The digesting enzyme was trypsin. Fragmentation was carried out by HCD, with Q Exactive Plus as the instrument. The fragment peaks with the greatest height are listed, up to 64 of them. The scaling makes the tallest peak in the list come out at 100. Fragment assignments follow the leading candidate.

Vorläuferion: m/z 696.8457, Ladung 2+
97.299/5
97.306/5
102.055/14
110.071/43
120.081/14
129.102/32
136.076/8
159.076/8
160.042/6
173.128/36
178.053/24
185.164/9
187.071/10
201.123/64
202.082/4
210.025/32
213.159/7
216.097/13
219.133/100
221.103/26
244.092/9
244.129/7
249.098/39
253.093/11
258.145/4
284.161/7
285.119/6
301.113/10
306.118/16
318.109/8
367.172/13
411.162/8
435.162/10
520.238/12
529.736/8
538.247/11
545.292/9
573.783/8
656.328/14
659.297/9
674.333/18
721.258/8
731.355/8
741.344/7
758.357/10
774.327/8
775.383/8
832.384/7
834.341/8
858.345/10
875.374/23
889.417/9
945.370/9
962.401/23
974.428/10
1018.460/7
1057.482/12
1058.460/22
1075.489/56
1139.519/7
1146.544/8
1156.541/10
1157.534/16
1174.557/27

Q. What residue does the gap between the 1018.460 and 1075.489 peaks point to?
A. The gap is 57.029, which matches glycine (G), residue mass 57.021.

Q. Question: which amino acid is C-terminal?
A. S, that is, serine.

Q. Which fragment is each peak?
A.
- 219.133: y2 +LS
- 201.123: b2 +IS
- 545.292: b5 +TDK
- 674.333: b6 +E
- 775.383: b7 +T
- 889.417: b8 +N
- 1018.460: b9 +E
- 1075.489: b10 +G
- 538.247: b10++
- 1174.557: b11 +V
- 284.161: b3-H2O
- 656.328: b6-H2O
- 758.357: b7-NH3
- 1057.482: b10-H2O
- 1058.460: b10-NH3
- 529.736: b10-NH3++
- 1156.541: b11-H2O
- 1157.534: b11-NH3
- 173.128: a2
- 159.076: int EG-CO
- 185.164: int VL-CO
- 187.071: int EG
- 213.159: int VL
- 216.097: int TN
- 244.092: int NE
- 244.129: int DK
- 258.145: int KE
- 301.113: int NEG
- 102.055: E immonium

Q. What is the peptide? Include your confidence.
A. ISTDKETNEGVLS [99%]

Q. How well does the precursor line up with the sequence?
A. By calculation the m/z is 696.8463, which means an error of -0.8 ppm.

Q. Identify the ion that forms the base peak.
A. The peak at m/z 219.133 is the ion y2, which here means the last 2 residues (LS), charge 1+.

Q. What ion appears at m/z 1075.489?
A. Assignment for m/z 1075.489: b10, i.e. the first 10 residues (ISTDKETNEG), charge 1+.

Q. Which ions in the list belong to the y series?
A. y2.